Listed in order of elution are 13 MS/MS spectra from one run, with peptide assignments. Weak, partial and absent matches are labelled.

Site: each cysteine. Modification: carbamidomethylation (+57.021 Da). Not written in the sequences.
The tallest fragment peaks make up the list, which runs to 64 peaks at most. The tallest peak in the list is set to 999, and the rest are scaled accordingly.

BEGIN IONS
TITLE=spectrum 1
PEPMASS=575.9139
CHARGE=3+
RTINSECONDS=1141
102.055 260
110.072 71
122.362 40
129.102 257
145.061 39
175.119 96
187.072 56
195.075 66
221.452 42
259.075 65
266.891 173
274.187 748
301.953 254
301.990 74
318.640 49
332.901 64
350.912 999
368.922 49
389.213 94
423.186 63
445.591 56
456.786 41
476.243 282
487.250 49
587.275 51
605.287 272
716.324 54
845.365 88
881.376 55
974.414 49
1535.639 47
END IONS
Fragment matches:
175.119,y1 +R
274.187,y2 +V
389.213,y3 +D
476.243,y4 +S
605.287,y5 +E
881.376,y7 +EM(+15.99)
129.102,b2++ +KK
487.250,b4 +DD
716.324,b7 +GDG
845.365,b8 +E
423.186,b8++
974.414,b9 +E
587.275,y5-H2O
187.072,GE internal
102.055,immonium E
Sequence: KKDDGDGEEM(+15.99)ESDVR, near certain
Cleavages seen: 10 of 14

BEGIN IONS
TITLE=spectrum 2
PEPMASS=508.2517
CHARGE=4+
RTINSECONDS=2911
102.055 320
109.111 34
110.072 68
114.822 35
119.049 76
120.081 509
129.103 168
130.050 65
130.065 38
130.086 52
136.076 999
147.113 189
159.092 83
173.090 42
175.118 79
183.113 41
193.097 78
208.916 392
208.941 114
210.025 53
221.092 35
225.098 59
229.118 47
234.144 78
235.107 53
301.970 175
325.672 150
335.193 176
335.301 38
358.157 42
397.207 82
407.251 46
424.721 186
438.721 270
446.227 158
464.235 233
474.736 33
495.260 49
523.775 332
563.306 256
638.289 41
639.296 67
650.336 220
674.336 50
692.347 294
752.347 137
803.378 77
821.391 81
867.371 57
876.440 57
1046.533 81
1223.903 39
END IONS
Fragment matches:
147.113,y1 +K
234.144,y2 +S
335.193,y3 +T
464.235,y4 +E
563.306,y5 +V
692.347,y6 +E
821.391,y7 +E
407.251,b3 +RIH
650.336,b5 +EN
325.672,b5++
876.440,b7 +PE
438.721,b7++
495.260,b8++ +L
1046.533,b9 +G
523.775,b9++
129.103,y1-H2O
130.086,y1-NH3
159.092,y3-H2O++
446.227,y4-H2O
674.336,y6-H2O
803.378,y7-H2O
193.097,GY-CO internal
221.092,GY internal
229.118,EV internal
397.207,PELG internal
102.055,immonium E
110.072,immonium H
136.076,immonium Y
Sequence: RIHENPELGYEEVETSK, near certain
Cleavages seen: 12 of 16

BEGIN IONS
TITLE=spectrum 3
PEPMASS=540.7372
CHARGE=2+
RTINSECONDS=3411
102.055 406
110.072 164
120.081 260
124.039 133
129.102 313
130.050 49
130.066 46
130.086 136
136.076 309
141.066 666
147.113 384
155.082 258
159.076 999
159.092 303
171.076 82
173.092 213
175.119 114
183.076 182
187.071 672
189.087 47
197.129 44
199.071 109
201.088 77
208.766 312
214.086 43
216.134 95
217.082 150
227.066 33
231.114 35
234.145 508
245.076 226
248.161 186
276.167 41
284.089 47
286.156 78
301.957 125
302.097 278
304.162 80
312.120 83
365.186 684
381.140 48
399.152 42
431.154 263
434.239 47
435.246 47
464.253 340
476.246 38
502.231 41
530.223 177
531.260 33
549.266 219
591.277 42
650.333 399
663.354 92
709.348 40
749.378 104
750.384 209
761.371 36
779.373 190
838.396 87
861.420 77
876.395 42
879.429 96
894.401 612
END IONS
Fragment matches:
147.113,y1 +K
234.145,y2 +S
365.186,y3 +M
464.253,y4 +V
650.333,y5 +W
779.373,y6 +E
894.401,y7 +D
187.071,b2 +GE
302.097,b3 +D
129.102,y1-H2O
130.086,y1-NH3
216.134,y2-H2O
761.371,y6-H2O
876.395,y7-H2O
284.089,b3-H2O
159.076,a2
217.082,ED-CO internal
227.066,ED-H2O internal
231.114,VM internal
245.076,ED internal
286.156,WV internal
431.154,DEW internal
530.223,DEWV internal
102.055,immonium E
159.092,immonium W
Sequence: GEDEWVMSK, near certain
Cleavages seen: 7 of 8

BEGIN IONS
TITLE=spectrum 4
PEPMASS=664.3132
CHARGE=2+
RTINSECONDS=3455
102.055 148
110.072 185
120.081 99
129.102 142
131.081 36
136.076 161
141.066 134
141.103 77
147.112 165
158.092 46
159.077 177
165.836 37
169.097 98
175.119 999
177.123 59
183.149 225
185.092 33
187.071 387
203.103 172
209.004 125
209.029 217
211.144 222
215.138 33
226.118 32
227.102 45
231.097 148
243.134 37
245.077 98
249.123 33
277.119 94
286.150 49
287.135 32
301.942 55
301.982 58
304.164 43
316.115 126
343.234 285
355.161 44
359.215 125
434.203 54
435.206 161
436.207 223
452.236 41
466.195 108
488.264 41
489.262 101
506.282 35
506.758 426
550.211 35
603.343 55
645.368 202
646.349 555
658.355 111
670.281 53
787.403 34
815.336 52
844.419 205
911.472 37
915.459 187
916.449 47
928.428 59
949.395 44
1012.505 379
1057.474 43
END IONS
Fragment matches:
147.112,y1 +K
343.234,y3 +PV
658.355,y5 +WE
787.403,y6 +E
844.419,y7 +G
915.459,y8 +A
1012.505,y9 +P
506.758,y9++
187.071,b2 +AD
316.115,b3 +E
129.102,y1-H2O
466.195,b5-H2O
159.077,a2
226.118,PAG internal
355.161,EPAG internal
670.281,PAGEWE internal
102.055,immonium E
Sequence: ADEPAGEWEPVK, near certain
Cleavages seen: 8 of 11

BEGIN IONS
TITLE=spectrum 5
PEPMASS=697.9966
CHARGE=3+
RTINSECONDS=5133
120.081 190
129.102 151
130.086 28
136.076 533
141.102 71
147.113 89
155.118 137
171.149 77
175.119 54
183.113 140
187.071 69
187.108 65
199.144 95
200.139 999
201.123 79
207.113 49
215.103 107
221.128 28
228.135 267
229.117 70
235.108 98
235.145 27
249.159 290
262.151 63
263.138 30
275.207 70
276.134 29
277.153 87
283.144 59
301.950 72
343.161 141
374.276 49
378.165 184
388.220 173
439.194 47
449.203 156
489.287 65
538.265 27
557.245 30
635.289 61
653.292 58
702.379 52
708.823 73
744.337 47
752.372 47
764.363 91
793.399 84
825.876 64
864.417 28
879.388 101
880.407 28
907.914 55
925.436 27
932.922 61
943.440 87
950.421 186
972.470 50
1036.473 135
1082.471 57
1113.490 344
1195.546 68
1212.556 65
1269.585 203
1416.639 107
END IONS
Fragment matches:
147.113,y1 +K
275.207,y2 +K
374.276,y3 +V
764.363,y6 +CDD
879.388,y7 +D
950.421,y8 +A
1113.490,y9 +Y
557.245,y9++
1212.556,y10 +V
1269.585,y11 +G
635.289,y11++
1416.639,y12 +F
708.823,y12++
744.337,y13++ +A
825.876,y14++ +Y
932.922,y16++ +DV
228.135,b2 +NI
343.161,b3 +D
880.407,b8
129.102,y1-H2O
130.086,y1-NH3
1195.546,y10-NH3
200.139,a2
187.071,AD internal
187.108,DV-CO internal
201.123,ID-CO internal
207.113,YA-CO internal
215.103,DV internal
229.117,ID internal
235.108,YA internal
235.145,VY-CO internal
263.138,VY internal
276.134,AFG internal
378.165,DVY internal
439.194,YAFG internal
449.203,DVYA internal
120.081,immonium F
136.076,immonium Y
Sequence: NIDVYAFGVYADCDDVKK, near certain
Cleavages seen: 14 of 17

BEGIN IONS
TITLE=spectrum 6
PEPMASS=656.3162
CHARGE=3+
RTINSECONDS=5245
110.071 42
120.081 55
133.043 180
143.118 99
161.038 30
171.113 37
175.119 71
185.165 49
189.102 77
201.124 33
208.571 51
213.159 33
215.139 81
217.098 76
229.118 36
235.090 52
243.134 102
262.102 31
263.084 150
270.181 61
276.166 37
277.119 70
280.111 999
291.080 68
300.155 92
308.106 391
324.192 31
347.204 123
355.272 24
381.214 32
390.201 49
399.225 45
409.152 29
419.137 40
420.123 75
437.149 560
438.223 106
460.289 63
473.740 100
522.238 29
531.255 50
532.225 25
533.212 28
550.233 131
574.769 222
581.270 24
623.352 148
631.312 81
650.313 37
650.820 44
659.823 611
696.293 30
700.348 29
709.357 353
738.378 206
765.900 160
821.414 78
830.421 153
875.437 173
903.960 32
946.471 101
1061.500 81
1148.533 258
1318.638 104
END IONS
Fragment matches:
175.119,y1 +R
276.166,y2 +T
347.204,y3 +A
460.289,y4 +L
623.352,y5 +Y
738.378,y6 +D
875.437,y7 +H
438.223,y7++
946.471,y8 +A
473.740,y8++
1061.500,y9 +D
531.255,y9++
1148.533,y10 +S
574.769,y10++
631.312,y11++ +I
1318.638,y12 +G
659.823,y12++
709.357,y13++ +V
765.900,y14++ +L
830.421,y15++ +E
903.960,y16++ +F
308.106,b2 +CF
437.149,b3 +E
550.233,b4 +L
650.820,y12-H2O++
700.348,y13-H2O++
821.414,y15-H2O++
419.137,b3-H2O
532.225,b4-H2O
133.043,a1
280.111,a2
409.152,a3
522.238,a4
650.313,p-H2O+++
143.118,GI-CO internal
171.113,GI internal
185.165,LV-CO internal
201.124,IS internal
213.159,LV internal
215.139,EL-CO internal
243.134,EL internal
270.181,LVG internal
277.119,FE internal
390.201,FEL internal
399.225,ELVG internal
110.071,immonium H
120.081,immonium F
Sequence: CFELVGISDAHDYLATR, likely / CFELVGISDAHDYIATR, long shot

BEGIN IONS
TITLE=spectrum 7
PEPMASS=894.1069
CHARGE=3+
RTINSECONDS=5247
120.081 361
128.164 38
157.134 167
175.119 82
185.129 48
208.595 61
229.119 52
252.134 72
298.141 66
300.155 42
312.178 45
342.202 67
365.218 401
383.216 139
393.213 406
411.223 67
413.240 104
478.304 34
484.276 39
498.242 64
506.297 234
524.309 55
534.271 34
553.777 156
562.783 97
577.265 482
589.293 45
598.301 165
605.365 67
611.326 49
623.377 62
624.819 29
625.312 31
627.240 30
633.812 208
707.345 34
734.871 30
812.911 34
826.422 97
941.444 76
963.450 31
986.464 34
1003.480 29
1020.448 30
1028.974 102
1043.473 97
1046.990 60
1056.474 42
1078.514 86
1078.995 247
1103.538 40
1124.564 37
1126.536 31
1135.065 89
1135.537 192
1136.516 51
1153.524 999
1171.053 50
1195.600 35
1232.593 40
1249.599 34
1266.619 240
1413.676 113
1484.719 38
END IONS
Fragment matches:
175.119,y1 +R
312.178,y2 +H
383.216,y3 +A
498.242,y4 +D
611.326,y5 +L
826.422,y7 +SQ
941.444,y8 +D
1056.474,y9 +D
1153.524,y10 +P
577.265,y10++
633.812,y11++ +L
707.345,y12++ +F
1484.719,y13 +A
1028.974,y19++
1078.514,y20++ +V
298.141,b3 +EPA
411.223,b4 +I
524.309,b5 +L
623.377,b6 +V
1124.564,b11
1195.600,b12 +A
1266.619,b13 +A
963.450,y18-NH3++
1020.448,y19-NH3++
1126.536,y21-NH3++
393.213,b4-H2O
506.297,b5-H2O
605.365,b6-H2O
1249.599,b13-NH3
157.134,AI-CO internal
185.129,AI internal
229.119,LD internal
300.155,LDA internal
120.081,immonium F
Sequence: EPAILVNDNTGAAFLPDDSQLDAHR via the M+1 peak, very likely
Cleavages seen: 17 of 24

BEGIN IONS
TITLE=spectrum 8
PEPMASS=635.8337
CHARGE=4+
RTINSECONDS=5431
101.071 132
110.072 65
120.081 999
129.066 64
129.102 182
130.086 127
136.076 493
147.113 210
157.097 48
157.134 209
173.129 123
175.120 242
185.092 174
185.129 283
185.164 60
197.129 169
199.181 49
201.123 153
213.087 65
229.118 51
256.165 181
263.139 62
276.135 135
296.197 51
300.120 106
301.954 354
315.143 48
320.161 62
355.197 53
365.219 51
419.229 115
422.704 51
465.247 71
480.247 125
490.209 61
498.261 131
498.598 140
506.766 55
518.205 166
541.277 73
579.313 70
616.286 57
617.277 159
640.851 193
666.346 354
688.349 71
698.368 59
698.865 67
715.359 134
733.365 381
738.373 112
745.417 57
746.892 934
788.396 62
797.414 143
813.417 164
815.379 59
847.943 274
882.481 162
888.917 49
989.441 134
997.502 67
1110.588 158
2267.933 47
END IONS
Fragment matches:
175.120,y1 +R
745.417,y6
882.481,y7 +H
997.502,y8 +D
1110.588,y9 +L
640.851,y11++ +GI
698.368,y12++ +D
746.892,y13++ +P
498.261,y13+++
797.414,y14++ +T
847.943,y15++ +T
315.143,b2 +QW
733.365,b6
738.373,y13-NH3++
788.396,y14-H2O++
518.205,b4-NH3
616.286,b5-H2O
617.277,b5-NH3
715.359,b6-H2O
101.071,a1
157.134,AI-CO internal
185.092,PD-CO internal
185.129,AI internal
201.123,LD-CO internal
213.087,PD internal
229.118,LD internal
263.139,YV internal
320.161,GYV internal
419.229,GYVV internal
110.072,immonium H
136.076,immonium Y
498.598,y13+++ iso1
698.865,y12++ iso1
Sequence: QWGYVVITTPDGILDHEEAIKR, near certain
Cleavages seen: 12 of 21

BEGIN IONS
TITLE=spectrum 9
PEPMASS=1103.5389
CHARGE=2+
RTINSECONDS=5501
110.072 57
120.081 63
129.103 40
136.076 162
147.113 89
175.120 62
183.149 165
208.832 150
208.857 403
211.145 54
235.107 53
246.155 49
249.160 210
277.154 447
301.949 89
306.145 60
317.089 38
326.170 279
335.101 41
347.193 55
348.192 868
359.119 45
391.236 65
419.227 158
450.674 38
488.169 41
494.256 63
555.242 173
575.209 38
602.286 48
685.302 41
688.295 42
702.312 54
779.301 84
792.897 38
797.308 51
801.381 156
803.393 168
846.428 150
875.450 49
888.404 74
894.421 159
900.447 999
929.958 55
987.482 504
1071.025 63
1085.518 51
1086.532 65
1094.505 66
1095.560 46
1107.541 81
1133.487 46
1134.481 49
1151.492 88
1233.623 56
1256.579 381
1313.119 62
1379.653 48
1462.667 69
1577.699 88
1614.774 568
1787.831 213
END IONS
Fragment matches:
147.113,y1 +K
347.193,y3 +AE
494.256,y4 +F
803.393,y7 +PPD
900.447,y8 +P
987.482,y9 +S
1086.532,y10 +V
1233.623,y11 +F
1462.667,y14 +GGD
1577.699,y15 +D
1787.831,y17 +PI
894.421,y17++
929.958,y18++ +A
277.154,b2 +IY
348.192,b3 +A
419.227,b4 +A
129.103,y1-H2O
249.160,a2
391.236,a4
183.149,PI-CO internal
211.145,PI internal
235.107,YA internal
306.145,YAA internal
326.170,PID internal
555.242,PIDGGD internal
120.081,immonium F
136.076,immonium Y
Sequence: IYAAPIDGGDFVSPPPDFAEK, near certain
Cleavages seen: 13 of 20

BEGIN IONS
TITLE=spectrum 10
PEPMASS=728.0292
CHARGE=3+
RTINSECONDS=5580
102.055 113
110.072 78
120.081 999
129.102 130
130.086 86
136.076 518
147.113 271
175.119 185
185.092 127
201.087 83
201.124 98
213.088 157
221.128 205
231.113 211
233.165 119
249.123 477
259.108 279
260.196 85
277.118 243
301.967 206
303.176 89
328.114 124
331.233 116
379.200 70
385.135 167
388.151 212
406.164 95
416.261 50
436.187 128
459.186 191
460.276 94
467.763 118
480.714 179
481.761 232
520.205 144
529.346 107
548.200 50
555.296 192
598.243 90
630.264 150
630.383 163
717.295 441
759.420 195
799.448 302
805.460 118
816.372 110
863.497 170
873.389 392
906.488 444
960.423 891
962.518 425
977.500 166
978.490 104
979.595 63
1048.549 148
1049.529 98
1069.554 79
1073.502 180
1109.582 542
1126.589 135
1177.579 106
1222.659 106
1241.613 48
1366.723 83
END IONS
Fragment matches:
147.113,y1 +K
436.187,y3 +CE
630.264,y5 +GH
717.295,y6 +S
816.372,y7 +V
873.389,y8 +G
960.423,y9 +S
480.714,y9++
1073.502,y10 +I
977.500,y17++
799.448,b7
962.518,b8 +Y
481.761,b8++
1109.582,b9 +F
555.296,b9++
1222.659,b10 +I
1366.723,b12 +SG
129.102,y1-H2O
130.086,y1-NH3
201.124,a2
102.055,immonium E
110.072,immonium H
120.081,immonium F
136.076,immonium Y
Sequence: LDRPGLFYFISGVSGHCEK, near certain
Cleavages seen: 11 of 18

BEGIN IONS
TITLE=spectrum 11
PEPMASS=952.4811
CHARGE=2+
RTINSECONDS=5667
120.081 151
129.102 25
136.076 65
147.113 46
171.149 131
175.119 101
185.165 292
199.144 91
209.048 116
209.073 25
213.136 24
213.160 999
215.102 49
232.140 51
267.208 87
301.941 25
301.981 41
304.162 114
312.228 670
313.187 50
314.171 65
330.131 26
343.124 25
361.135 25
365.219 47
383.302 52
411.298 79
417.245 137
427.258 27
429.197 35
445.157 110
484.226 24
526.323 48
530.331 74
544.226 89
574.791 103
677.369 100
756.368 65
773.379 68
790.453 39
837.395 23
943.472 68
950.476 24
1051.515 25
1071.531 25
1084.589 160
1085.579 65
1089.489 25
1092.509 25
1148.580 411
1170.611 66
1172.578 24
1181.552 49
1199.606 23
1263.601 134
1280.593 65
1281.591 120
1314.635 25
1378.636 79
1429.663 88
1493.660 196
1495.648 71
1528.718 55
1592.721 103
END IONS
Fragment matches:
175.119,y1 +R
304.162,y2 +E
417.245,y3 +L
530.331,y4 +I
677.369,y5 +M(+15.99)
790.453,y6 +L
950.476,y7 +C
1051.515,y8 +T
1148.580,y9 +P
574.791,y9++
1263.601,y10 +D
1378.636,y11 +D
1493.660,y12 +D
1592.721,y13 +V
213.160,b2 +VL
312.228,b3 +V
411.298,b4 +V
526.323,b5 +D
756.368,b7 +DD
1199.606,y10-CH4SO
1314.635,y11-CH4SO
1429.663,y12-CH4SO
837.395,y14-H2O++
185.165,a2
383.302,a4
943.472,p-H2O++
171.149,VV-CO internal
199.144,VV internal
215.102,VD internal
314.171,VVD internal
330.131,VDD internal
427.258,LVVD internal
429.197,VVDD internal
445.157,VDDD internal
Sequence: VLVVDDDPTCLM(+15.99)ILER, near certain
Cleavages seen: 14 of 15

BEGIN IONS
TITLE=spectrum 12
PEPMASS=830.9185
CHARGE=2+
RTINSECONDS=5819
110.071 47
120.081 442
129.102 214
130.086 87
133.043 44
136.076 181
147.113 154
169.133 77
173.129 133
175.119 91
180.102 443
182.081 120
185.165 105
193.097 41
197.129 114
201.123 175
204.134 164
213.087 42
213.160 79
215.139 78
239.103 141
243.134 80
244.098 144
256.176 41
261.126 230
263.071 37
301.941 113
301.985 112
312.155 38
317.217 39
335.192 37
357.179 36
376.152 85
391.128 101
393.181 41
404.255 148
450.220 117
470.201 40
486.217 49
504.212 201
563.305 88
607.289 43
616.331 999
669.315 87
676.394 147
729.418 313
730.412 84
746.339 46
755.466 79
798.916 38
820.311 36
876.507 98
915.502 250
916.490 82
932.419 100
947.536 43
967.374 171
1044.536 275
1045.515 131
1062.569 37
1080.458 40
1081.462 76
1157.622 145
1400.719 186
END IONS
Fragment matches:
147.113,y1 +K
204.134,y2 +G
317.217,y3 +L
404.255,y4 +S
616.331,y6 +PD
729.418,y7 +L
915.502,y8 +W
1044.536,y9 +E
1157.622,y10 +L
1400.719,y12 +DQ
261.126,b2 +LM(+15.99)
376.152,b3 +D
504.212,b4 +Q
746.339,b6 +LE
932.419,b7 +W
1045.515,b8 +L
129.102,y1-H2O
130.086,y1-NH3
197.129,b2-CH4SO
312.155,b3-CH4SO
798.916,p-CH4SO++
173.129,SL-CO internal
201.123,SL internal
213.087,PD internal
215.139,LE-CO internal
243.134,LE internal
263.071,M(+15.99)D internal
357.179,DQL internal
391.128,M(+15.99)DQ internal
486.217,DQLE internal
Sequence: LM(+15.99)DQLEWLPDSLGK, near certain
Cleavages seen: 11 of 13

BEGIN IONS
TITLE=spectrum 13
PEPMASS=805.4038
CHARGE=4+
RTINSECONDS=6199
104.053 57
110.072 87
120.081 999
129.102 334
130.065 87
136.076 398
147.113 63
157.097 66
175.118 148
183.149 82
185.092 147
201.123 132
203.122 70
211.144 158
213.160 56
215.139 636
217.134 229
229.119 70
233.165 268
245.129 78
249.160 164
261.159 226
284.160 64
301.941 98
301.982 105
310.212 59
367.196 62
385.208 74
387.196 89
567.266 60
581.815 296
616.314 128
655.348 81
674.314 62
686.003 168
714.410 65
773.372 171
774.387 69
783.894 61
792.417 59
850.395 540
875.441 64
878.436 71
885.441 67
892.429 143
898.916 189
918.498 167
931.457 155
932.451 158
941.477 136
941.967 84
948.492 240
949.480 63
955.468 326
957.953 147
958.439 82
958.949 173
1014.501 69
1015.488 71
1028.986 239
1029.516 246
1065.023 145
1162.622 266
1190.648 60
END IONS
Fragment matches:
215.139,y2 +PV
714.410,y7
918.498,y9 +GF
1162.622,y11 +PF
581.815,y11++
655.348,y12++ +F
616.314,b5
941.477,b8 +PLD
850.395,b15++
567.266,b15+++
898.916,b16++ +P
955.468,b17++ +L
1028.986,b18++ +F
892.429,b24+++
183.149,LP-CO internal
201.123,VE-CO internal
211.144,LP internal
217.134,FP-CO internal
229.119,VE internal
233.165,LF-CO internal
245.129,FP internal
261.159,LF internal
110.072,immonium H
120.081,immonium F
136.076,immonium Y
Sequence: HVEHLPLDAHANSYDPLFPFGFGLNSKPV, very likely
Cleavages seen: 10 of 28

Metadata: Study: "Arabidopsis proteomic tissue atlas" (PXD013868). The sample analysed here came from Arabidopsis thaliana. The sample: strain: Columbia-0; genotype: wild type. For digestion, trypsin was used. Mass spectrometer: Q Exactive HF. Fragmentation method: HCD.